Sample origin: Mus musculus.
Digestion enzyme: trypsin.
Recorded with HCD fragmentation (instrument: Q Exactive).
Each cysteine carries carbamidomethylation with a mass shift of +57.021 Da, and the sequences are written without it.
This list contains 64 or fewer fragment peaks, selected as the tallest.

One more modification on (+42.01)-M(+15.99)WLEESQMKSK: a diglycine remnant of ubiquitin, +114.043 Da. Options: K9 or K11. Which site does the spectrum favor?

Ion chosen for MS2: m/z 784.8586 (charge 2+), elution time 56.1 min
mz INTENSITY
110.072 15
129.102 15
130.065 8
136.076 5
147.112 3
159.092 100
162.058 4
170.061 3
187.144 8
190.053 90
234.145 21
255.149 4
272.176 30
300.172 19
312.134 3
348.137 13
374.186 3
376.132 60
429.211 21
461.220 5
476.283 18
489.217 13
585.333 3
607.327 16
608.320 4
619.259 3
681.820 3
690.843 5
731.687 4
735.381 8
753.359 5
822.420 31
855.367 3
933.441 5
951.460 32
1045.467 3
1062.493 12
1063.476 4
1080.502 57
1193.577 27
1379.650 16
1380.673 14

The assignment to K9 agrees with y1+ at 147.112 and y2+ at 234.145, while the assignment to K11 does not. The modification resides on K9; written in full, (+42.01)-M(+15.99)WLEESQMK(+114.04)SK.

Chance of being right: 99%
Peaks accounted for:
129.102: y1-H2O+
147.112: y1+
159.092: immonium W
162.058: a1+
190.053: b1+
234.145: y2+
272.176: int. WL-CO
300.172: int. WL
312.134: b2-CH4SO+
348.137: a2+
374.186: int. MK(+114.04)
376.132: b2+
429.211: int. WLE
461.220: a3+
476.283: y3+
489.217: b3+
607.327: y4+
681.820: y10-NH3++
735.381: y5+
822.420: y6+
933.441: y7-H2O+
951.460: y7+
1062.493: y8-H2O+
1063.476: y8-NH3+
1080.502: y8+
1193.577: y9+
1379.650: y10+